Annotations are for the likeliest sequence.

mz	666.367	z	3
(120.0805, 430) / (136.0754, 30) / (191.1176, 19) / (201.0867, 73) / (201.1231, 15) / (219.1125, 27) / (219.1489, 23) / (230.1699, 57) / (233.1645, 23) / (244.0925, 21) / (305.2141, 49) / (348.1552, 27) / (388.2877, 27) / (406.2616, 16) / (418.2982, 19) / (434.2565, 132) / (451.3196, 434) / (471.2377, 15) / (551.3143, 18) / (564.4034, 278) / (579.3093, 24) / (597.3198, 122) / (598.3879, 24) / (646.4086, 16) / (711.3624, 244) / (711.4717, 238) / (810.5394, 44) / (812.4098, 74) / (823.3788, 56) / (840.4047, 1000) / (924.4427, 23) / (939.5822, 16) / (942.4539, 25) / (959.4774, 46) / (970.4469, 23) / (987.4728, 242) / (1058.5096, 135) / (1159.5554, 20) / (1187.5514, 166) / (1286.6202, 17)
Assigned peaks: 451.3196 (y1+ +K(tmtpro)), 564.4034 (y2+ +L), 711.4717 (y3+ +F), 810.5394 (y4+ +V), 939.5822 (y5+ +E), 434.2565 (b1+ +(tmtpro)-E), 597.3198 (b2+ +Y), 711.3624 (b3+ +N), 840.4047 (b4+ +E), 987.4728 (b5+ +F), 1058.5096 (b6+ +A), 1187.5514 (b7+ +E), 1286.6202 (b8+ +V), 579.3093 (b2-H2O+), 823.3788 (b4-NH3+), 970.4469 (b5-NH3+), 406.2616 (a1+), 812.4098 (a4+), 959.4774 (a5+), 1159.5554 (a7+), 191.1176 (int FA-CO), 201.0867 (int AE), 219.1125 (int FA), 244.0925 (int NE), 348.1552 (int EFA), 120.0805 (imm(F)), 136.0754 (imm(Y)), 305.2141 (whole tag)
Call: (tmtpro)-EYNEFAEVFLK(tmtpro), 0.99
Molecular formula: C82[13C]14H143N15[15N]4O26 | Share of listed intensity explained: 93% | Backbone bonds with an ion: 10 of 10 | From protein: Importin-7 (Ipo7, Q9EPL8) | Precursor neutral mass: 1996.079 Da | Order not fixed by the main ion series: none

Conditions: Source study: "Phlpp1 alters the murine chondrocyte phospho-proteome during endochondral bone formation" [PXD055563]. Taxonomy: Mus musculus. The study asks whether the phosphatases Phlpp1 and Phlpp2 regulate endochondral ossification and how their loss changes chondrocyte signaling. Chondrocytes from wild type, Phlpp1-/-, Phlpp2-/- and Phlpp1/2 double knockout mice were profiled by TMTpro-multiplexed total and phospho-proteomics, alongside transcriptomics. Experimental condition: material: chondrocytes; extract: total protein (unenriched); fraction: 04. The peptides result from digestion with trypsin. Spectra from Orbitrap Fusion Lumos.